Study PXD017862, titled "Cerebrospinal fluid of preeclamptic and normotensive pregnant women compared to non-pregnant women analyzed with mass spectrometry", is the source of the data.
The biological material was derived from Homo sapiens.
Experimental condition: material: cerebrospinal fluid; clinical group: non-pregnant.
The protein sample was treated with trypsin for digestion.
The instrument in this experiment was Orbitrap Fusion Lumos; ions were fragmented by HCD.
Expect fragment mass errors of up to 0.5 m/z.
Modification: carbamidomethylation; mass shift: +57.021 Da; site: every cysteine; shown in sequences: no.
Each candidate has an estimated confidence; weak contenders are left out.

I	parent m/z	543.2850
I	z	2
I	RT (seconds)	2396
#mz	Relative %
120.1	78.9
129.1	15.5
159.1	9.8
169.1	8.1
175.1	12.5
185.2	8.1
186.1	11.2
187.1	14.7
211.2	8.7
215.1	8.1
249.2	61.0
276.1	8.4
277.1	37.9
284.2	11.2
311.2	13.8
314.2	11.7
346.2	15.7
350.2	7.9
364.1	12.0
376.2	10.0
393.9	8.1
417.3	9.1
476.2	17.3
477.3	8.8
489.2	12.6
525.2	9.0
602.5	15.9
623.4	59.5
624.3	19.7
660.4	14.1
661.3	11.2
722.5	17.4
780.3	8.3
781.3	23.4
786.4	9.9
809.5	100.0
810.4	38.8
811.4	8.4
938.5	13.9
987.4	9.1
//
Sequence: FQ[Deamidated]SVFTVTR
Estimated confidence: 90%
PTMs: deamidation on Q2
Calculated mass: 1084.5553 Da
Matched intensity: 48%
Precursor neutral mass: 1084.555 Da
What each peak is: y1 (175.1) | a2 (249.2) | y2 (276.1) | b2 (277.1) | b3-18 (346.2) | b3 (364.1) | y4 (476.2) | y5 (623.4) | y5 iso1 (624.3) | y6 (722.5) | y7 (809.5) | y8 (938.5)